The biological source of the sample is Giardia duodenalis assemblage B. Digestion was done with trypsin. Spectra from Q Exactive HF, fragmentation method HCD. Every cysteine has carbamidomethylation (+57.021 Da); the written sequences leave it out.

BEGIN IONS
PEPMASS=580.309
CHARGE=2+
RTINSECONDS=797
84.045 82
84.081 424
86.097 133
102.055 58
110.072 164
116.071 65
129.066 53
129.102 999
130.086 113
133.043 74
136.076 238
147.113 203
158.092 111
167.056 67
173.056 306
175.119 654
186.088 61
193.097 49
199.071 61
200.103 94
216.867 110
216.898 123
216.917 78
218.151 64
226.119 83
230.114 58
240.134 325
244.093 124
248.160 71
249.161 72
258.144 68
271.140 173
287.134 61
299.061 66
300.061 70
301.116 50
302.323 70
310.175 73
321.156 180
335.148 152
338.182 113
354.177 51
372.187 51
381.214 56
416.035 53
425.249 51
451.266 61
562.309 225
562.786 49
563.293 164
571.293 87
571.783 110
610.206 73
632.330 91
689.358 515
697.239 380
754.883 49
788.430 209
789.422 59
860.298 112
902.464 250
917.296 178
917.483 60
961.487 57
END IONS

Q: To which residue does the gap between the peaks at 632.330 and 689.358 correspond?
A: Peak-to-peak difference 57.028; matches glycine (G), residue mass 57.021.

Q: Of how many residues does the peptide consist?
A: The peptide has 11 residues.

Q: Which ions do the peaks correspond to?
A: 175.12: y1 +R, 632.33: y6, 689.36: y7 +G, 788.43: y8 +V, 902.46: y9 +N, 258.14: b2 +EK, 372.19: b3 +N, 158.09: y1-NH3, 240.13: b2-H2O, 354.18: b3-H2O, 102.06: a1, 571.29: precursor-H2O++, 571.78: precursor-NH3++, 244.09: int GGE, 271.14: int NVG, 84.05: immonium E-H2O, 84.08: immonium K-NH3, 86.10: immonium L/I

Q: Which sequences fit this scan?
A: {"EKNVGGESAIR": "high, 99%"}

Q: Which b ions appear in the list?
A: b2 and b3.

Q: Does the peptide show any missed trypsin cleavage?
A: The count is 1, after K2.